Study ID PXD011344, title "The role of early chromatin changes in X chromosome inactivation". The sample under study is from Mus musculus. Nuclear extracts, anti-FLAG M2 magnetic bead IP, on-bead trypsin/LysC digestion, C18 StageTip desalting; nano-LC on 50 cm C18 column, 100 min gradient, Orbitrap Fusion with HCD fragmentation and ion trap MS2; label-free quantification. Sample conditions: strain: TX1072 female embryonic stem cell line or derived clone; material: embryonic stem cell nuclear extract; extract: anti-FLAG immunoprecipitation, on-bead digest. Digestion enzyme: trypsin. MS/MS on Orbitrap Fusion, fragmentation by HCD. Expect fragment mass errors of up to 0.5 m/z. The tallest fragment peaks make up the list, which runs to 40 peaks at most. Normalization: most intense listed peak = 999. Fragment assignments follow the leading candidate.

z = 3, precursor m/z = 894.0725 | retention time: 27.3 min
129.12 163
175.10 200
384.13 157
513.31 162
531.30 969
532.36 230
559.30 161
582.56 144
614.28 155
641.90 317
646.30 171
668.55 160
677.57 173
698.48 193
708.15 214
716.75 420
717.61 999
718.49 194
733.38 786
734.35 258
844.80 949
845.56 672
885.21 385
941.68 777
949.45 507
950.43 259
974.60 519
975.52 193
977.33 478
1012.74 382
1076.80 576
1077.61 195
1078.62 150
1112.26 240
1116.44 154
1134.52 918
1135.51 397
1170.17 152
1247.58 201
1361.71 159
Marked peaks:
175.10  y1 +R
646.30  y6
949.45  y9 +DTS
1134.52  y11 +GQ
1247.58  y12 +L
1116.44  b11
717.61  b14²⁺ +ETS
614.28  b12-H2O²⁺
513.31  y5-H2O or b5-H2O
531.30  y5 or b5
733.38  y7 or b7
974.60  y19²⁺ or b19²⁺
950.43  y9+i
1135.51  y11+i
Proposed sequence: GKEESCVPASQETSLGQDTSDPASTR, probable, 90%
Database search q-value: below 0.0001
Protein match: A-kinase anchor protein 1, mitochondrial (Akap1, O08715)
Residues: 347-372
Protein's organism: Mus musculus